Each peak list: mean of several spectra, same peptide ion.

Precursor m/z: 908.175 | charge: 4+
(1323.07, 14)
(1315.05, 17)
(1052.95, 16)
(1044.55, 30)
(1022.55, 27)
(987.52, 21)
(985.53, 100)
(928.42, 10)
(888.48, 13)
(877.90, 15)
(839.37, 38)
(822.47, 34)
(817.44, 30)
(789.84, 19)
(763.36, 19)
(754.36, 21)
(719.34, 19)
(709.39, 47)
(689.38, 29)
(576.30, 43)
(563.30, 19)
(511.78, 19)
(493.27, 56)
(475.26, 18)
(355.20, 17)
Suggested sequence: RPSAPTVIAETDDTANDTNGEDSEGTPAQLTTAQR
Est. probability: 0.90
PTMs: none
Share of listed intensity explained: 82%
Residues the ladder does not order: R1-V7, A9-E10, T11-A15, N16-D17, N19-T26, T32-R35
Interpreted peaks:
mz,ion
355.20,b7++
475.26,y4
493.27,y9++
511.78,b10++
563.30,y11-H2O++
576.30,y5
689.38,y6
709.39,b7
719.34,b14-NH3++
754.36,b15-H2O++
763.36,b15++
817.44,y7
822.47,b8
877.90,b17++
888.48,y8
928.42,b18++
985.53,y9
1022.55,b10
1052.95,y20++
1323.07,b26++

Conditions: The sample was taken from Zea mays. Fragmentation: CID.